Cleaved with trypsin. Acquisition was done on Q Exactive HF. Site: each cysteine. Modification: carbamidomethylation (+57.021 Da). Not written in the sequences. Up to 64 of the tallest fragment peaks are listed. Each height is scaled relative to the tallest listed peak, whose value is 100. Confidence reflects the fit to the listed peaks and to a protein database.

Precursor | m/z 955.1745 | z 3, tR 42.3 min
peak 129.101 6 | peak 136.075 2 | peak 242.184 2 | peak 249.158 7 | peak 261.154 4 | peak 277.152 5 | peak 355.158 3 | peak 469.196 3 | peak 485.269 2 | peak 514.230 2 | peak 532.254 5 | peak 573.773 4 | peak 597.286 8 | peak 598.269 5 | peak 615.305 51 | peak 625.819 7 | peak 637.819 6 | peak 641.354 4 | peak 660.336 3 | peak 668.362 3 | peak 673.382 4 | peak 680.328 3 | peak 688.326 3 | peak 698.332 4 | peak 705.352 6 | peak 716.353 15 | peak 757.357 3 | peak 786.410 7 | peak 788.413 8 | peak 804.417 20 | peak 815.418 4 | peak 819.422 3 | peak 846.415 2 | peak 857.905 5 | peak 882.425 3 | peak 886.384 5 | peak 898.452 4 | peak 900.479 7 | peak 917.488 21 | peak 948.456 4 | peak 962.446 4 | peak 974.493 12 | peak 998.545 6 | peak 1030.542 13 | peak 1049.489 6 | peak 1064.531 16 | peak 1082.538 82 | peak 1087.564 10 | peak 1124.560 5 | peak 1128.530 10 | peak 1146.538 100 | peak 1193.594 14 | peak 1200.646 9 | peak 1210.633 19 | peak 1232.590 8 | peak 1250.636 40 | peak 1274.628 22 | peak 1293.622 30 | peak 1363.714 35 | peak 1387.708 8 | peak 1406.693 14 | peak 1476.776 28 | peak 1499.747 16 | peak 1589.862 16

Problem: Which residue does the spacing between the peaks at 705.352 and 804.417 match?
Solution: The gap amounts to 99.065; the matching residue is valine (V) at residue mass 99.068.

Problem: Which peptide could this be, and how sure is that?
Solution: YLADNKVLFEGILLKPSM[Oxidation]VTPGAENK
P(correct): 99%
Not ruled out: -

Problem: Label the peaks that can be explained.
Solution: 129.101 y1-18; 136.075 imm. Y; 242.184 internal LK; 249.158 a2; 261.154 y2; 277.152 b2; 355.158 internal PGAE; 573.773 y11^2+; 615.305 y6; 625.819 b11^2+; 637.819 y12^2+; 688.326 b6-17; 705.352 b6; 716.353 y7; 786.410 b7-18; 804.417 b7; 815.418 y8; 898.452 y9-64; 900.479 y17^2+; 962.446 y9; 1030.542 y19^2+; 1049.489 y10; 1082.538 y11-64; 1128.530 y11-18; 1146.538 y11; 1210.633 y12-64; 1250.636 b11; 1274.628 y12; 1363.714 b12; 1387.708 y13

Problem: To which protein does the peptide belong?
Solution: Fructose-bisphosphate aldolase (PPAR00522_LOCUS4779, A0A7S0USX9, Polytomella parva), residues 75 to 100.

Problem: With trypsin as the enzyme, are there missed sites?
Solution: No cut occurred after K6, so the count is 1.